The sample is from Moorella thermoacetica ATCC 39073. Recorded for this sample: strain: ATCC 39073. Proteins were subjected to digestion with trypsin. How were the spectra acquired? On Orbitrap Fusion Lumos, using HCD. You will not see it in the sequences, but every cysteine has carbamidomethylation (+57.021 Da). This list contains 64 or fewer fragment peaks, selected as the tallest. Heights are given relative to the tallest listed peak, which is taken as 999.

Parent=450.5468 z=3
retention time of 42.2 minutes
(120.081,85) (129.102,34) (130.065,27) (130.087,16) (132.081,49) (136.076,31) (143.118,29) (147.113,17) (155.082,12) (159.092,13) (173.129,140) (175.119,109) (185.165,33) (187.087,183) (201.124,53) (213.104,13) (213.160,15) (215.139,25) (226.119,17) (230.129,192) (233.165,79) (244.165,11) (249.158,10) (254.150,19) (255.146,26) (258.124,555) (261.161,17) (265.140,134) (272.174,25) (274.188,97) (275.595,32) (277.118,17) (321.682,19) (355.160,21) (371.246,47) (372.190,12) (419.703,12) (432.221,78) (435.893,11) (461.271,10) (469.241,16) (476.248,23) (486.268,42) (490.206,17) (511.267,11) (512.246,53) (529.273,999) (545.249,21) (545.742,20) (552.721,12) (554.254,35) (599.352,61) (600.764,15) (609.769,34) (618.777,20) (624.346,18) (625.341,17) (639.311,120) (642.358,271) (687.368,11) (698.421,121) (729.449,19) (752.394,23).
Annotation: 147.113 is y1 | 461.271 is y4 | 687.368 is y6 | 554.254 is y10++ | 618.777 is y11++ | 129.102 is y1-H2O | 130.087 is y1-NH3 | 545.249 is y10-H2O++ | 545.742 is y10-NH3++ | 609.769 is y11-H2O++ | 215.139 is a2
Leading candidate: LEGPDLPESQVK + a calcium ion in place of two protons (+37.947 Da) (site open) (prob. 40%)